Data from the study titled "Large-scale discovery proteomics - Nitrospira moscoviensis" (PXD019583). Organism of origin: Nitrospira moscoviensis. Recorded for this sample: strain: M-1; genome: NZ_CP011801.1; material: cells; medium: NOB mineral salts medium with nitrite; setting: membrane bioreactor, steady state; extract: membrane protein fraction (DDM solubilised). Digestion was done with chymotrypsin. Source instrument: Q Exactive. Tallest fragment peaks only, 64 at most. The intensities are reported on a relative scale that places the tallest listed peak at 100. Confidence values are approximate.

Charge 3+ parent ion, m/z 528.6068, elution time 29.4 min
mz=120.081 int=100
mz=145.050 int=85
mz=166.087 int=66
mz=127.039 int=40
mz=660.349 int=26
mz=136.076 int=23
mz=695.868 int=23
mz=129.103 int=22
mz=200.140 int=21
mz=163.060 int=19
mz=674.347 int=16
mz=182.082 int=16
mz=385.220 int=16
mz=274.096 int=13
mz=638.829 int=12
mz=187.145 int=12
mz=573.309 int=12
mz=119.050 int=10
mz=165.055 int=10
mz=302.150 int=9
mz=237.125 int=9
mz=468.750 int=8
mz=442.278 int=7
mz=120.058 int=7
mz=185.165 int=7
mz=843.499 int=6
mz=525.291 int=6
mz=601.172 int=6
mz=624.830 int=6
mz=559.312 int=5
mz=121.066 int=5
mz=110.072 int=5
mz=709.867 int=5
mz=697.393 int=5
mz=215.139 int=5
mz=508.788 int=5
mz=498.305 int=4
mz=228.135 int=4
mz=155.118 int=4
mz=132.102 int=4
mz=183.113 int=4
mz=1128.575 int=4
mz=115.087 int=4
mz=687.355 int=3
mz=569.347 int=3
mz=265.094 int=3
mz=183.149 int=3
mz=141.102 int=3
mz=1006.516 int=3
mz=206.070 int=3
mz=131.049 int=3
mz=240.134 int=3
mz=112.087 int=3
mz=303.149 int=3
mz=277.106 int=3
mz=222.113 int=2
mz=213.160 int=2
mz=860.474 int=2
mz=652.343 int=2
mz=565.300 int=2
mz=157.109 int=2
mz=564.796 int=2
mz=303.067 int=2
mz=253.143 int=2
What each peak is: 166.087 (y1 +F), 237.125 (y2 +A), 385.220 (b3 +RLD), 498.305 (b4 +L), 569.347 (b5 +A), 860.474 (b7 +QY), 508.788 (b8^2 +R), 573.309 (b9^2 +E), 638.829 (b10^2 +M), 674.347 (b11^2 +A), 709.867 (b12^2 +A), 1128.575 (b9-NH3), 564.796 (b9-NH3^2), 112.087 (immonium R-NH3), 120.081 (immonium F), 136.076 (immonium Y), 565.300 (b9-NH3^2 isotope)
Interpretation: RLDLAQYREMAAF (near certain, 99%)
PTMs: none; Monoisotopic mass: 1582.7926 Da; Precursor mass error: +3.8 ppm; Cleavages seen: 9 of 12; Protein's organism: Nitrospira moscoviensis; Residues whose order the peaks leave open: R1-D3, Q6-Y7